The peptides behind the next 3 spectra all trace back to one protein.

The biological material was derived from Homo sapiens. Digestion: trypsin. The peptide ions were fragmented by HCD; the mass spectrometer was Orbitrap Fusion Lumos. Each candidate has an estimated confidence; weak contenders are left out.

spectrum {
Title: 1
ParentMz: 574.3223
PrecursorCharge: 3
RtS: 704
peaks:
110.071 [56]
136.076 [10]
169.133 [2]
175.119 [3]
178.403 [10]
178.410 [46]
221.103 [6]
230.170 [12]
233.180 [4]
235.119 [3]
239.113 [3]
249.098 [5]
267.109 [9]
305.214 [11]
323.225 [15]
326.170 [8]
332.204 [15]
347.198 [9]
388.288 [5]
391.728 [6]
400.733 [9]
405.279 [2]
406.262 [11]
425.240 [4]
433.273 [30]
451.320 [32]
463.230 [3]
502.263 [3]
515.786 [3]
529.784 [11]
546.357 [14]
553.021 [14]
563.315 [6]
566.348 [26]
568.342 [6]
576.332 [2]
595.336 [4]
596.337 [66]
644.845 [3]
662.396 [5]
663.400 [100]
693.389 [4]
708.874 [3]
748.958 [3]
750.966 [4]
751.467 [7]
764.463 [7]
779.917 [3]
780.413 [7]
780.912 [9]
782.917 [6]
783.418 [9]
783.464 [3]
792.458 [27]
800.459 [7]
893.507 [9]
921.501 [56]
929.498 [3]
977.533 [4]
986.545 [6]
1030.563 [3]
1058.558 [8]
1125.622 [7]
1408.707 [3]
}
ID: (tmtpro)-QYPVEHPDK(tmtpro)
Est. probability: 99%
Fragment ions: 663.400 -> y3+, 596.337 -> b2+, 110.071 -> imm H, 921.501 -> b5+, 451.320 -> y1+, 433.273 -> b1+, 792.458 -> b4+, 566.348 -> y2+, 332.204 -> y3++, 529.784 -> b6++, 305.214 -> whole tag, 136.076 -> imm Y, 267.109 -> internal EH, 400.733 -> y4++, 893.507 -> a5+, 326.170 -> internal PVE, 1058.558 -> b6+, 1125.622 -> y7+, 800.459 -> y4+, 764.463 -> a4+, 568.342 -> a2+, 563.315 -> y7++, 391.728 -> y4-H2O++, 249.098 -> internal EH-H2O, 693.389 -> b3+, 1030.563 -> a6+, 644.845 -> y8++, 463.230 -> internal PVEH, 235.119 -> internal HP, 239.113 -> internal EH-CO, 929.498 -> y5+, 405.279 -> a1+

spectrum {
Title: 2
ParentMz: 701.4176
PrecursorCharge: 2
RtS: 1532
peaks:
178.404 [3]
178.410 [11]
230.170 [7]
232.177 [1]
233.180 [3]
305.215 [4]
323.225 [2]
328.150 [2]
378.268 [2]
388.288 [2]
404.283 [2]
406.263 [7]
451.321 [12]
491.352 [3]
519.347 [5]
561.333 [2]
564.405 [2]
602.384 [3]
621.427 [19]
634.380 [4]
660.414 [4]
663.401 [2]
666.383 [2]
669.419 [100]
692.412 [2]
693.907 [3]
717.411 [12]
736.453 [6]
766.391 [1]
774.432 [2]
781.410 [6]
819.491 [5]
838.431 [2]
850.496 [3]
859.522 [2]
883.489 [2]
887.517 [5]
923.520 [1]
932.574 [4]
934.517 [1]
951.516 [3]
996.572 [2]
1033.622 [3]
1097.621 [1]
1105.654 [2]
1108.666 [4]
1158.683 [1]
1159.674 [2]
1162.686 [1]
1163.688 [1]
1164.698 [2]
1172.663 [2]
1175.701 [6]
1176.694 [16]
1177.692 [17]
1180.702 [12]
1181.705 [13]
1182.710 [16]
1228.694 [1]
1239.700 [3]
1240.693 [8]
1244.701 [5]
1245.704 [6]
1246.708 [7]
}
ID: (tmtpro)-TLM(ox)DGLK(tmtpro)
Est. probability: 99%
Fragment ions: 669.419 -> precursor-CH4SO++, 621.427 -> y3+, 717.411 -> b4-CH4SO+, 451.321 -> y1+, 406.263 -> b1+, 781.410 -> b4+, 736.453 -> y4+, 519.347 -> b2+, 887.517 -> b6-CH4SO+, 819.491 -> y5-CH4SO+, 932.574 -> y6-CH4SO+, 305.215 -> whole tag, 491.352 -> a2+, 602.384 -> b3-CH4SO+, 951.516 -> b6+, 774.432 -> b5-CH4SO+, 564.405 -> y2+, 883.489 -> y5+, 996.572 -> y6+, 378.268 -> a1+, 666.383 -> b3+, 692.412 -> precursor-H2O++, 838.431 -> b5+, 923.520 -> a6+

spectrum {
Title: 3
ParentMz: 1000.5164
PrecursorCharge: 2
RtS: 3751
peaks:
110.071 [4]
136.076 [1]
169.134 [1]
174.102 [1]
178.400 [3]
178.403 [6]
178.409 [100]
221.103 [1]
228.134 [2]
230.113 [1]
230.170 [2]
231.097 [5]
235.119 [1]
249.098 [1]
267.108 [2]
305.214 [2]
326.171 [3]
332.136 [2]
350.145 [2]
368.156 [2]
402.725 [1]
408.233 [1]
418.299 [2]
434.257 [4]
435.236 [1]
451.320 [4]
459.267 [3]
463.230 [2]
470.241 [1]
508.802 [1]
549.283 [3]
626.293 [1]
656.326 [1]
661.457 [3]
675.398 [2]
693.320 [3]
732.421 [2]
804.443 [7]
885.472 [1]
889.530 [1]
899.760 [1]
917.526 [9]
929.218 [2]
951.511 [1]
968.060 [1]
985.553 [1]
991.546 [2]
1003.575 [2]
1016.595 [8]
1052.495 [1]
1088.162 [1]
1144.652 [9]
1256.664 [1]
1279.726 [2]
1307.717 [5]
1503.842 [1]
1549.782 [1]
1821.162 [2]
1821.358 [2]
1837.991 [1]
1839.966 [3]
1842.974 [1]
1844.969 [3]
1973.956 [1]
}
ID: (tmtpro)-ELQELVQYPVEHPD
Est. probability: 99%
Fragment ions: 1144.652 -> b7+, 917.526 -> b5+, 1016.595 -> b6+, 804.443 -> b4+, 1307.717 -> b8+, 231.097 -> y2+, 110.071 -> imm H, 434.257 -> b1+, 693.320 -> y6+, 326.171 -> internal PVE, 463.230 -> internal PVEH, 368.156 -> y3+, 675.398 -> b3+, 305.214 -> whole tag, 1279.726 -> a8+, 350.145 -> y3-H2O+, 136.076 -> imm Y, 1503.842 -> b10+, 885.472 -> b12++, 889.530 -> a5+

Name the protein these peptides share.
Transitional endoplasmic reticulum ATPase (VCP, P55072).

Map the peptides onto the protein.
TLMDGLK (330-336), ELQELVQYPVEHPD (488-501), QYPVEHPDK (494-502).

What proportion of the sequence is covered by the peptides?
Of the 806 residues in the protein, the peptides cover 22, or 3%.